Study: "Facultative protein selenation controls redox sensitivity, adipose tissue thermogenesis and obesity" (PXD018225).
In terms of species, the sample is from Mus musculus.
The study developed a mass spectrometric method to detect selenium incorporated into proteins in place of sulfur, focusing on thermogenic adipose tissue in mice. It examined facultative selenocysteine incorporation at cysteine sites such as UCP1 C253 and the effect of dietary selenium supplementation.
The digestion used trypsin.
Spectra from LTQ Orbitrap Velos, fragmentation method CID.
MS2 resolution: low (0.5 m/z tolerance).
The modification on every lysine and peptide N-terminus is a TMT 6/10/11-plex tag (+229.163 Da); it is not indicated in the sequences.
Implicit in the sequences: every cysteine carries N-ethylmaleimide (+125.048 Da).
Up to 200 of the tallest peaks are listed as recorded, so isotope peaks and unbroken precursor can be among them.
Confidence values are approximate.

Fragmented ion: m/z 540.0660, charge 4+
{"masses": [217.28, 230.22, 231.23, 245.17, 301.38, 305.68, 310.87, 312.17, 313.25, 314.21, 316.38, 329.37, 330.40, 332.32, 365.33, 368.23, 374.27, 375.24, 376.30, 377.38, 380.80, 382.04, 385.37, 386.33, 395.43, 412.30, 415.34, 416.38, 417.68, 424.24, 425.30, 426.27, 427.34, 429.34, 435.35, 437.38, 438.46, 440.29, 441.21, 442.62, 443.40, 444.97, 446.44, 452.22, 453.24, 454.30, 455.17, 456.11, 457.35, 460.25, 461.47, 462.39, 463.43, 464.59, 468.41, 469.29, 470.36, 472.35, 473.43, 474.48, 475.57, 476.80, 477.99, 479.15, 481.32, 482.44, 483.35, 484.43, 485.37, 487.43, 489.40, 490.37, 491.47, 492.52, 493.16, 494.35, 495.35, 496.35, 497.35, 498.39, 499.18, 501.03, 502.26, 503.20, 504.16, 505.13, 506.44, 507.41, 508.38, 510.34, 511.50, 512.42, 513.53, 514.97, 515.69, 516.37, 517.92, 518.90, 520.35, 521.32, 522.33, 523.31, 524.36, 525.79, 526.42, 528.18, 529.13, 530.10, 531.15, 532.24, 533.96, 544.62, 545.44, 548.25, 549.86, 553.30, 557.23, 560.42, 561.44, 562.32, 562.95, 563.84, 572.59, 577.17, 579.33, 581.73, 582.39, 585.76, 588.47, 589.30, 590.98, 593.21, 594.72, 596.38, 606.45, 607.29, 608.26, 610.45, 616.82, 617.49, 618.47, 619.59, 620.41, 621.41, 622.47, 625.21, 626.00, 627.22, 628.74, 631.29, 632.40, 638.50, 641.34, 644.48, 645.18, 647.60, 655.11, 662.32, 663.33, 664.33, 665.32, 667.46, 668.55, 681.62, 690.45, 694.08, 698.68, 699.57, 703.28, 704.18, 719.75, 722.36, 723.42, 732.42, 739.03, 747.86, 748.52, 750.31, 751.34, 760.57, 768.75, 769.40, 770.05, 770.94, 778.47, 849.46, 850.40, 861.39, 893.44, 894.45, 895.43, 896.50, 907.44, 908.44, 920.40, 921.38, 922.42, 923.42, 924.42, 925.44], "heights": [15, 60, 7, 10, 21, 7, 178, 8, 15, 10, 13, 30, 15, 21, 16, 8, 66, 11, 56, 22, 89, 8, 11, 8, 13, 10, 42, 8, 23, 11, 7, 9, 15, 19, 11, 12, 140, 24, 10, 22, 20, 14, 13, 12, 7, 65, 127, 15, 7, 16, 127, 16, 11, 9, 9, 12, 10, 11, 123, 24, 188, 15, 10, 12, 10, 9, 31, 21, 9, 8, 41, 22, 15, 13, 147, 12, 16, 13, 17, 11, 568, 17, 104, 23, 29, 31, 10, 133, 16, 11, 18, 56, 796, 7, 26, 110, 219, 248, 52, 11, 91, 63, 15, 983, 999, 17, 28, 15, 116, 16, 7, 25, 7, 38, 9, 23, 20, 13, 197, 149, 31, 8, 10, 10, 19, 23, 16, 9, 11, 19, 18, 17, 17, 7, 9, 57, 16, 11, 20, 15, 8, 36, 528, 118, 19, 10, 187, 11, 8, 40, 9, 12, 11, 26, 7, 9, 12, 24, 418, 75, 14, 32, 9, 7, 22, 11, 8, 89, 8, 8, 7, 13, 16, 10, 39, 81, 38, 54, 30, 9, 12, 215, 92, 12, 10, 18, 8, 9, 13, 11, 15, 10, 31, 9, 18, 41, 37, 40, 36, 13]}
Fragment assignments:
m/z 376.30: y1+ +K
m/z 620.41: y3+ +PF
m/z 310.87: y3++
m/z 517.92: y5++ +GK
m/z 561.44: y6++ +S
m/z 626.00: y7++ +E
m/z 699.57: y8++ +F
m/z 747.86: y9++ +P
m/z 499.18: y9+++
m/z 516.37: b3+ +QSA
m/z 663.33: b4+ +F
m/z 907.44: b6+ +PF
m/z 518.90: b7++ +E
m/z 769.40: b10++ +SGK
m/z 621.41: y3+ iso1
m/z 664.33: b4+ iso1
m/z 908.44: b6+ iso1
Suggested sequence: QSAFPFESGKPFK
Conf.: almost certain, 99%
Molecular formula: C94[13C]12H160N19[15N]3O25 | Theoretical neutral mass: 2156.2239 Da | Error: +5.1 ppm | Explained intensity: 31% | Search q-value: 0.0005 | Protein: Galectin-3 (Lgals3, P16110) | Location: 201-213 | Species: Mus musculus | Order not shown by the fragments: Q1-A3, G9-K10, P11-F12